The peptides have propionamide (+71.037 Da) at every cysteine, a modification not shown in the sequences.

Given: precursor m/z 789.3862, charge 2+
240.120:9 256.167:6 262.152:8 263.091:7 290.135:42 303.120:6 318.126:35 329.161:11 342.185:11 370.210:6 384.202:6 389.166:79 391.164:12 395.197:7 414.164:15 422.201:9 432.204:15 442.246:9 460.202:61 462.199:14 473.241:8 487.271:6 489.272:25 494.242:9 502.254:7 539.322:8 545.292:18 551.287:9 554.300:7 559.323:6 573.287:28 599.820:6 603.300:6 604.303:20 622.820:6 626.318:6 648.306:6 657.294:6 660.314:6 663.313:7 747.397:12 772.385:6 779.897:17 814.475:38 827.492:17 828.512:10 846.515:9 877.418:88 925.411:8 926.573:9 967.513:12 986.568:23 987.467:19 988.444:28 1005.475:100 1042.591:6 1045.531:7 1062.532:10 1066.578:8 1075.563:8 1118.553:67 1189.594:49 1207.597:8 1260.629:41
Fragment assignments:
1005.475 y8+
877.418 y7+
389.166 b3+
1118.553 y9+
460.202 b4+
1189.594 y10+
290.135 a2+
1260.629 y11+
318.126 b2+
573.287 b5+
988.444 y8-NH3+
489.272 y4+
604.303 y5+
987.467 y8-H2O+
545.292 a5+
432.204 a4+
329.161 WAA internal
494.242 y8-H2O++
442.246 WAAI internal
262.152 y2+
772.385 y6-H2O+
256.167 AAI internal
Assignment: MWAAIQSWDINSR
Assignment confidence: confident, 99%
Modifications: none; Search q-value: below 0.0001; Order taken from the database: M1-W2, S7-W8, I10-N11, S12-R13

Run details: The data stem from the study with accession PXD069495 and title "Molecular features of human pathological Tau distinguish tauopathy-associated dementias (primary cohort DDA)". Sample source (organism): Homo sapiens. The sample: material: cerebral cortex; clinical group: chronic traumatic encephalopathy; extract: sarkosyl-insoluble fraction. Digestion enzyme: trypsin. Source instrument: timsTOF Pro.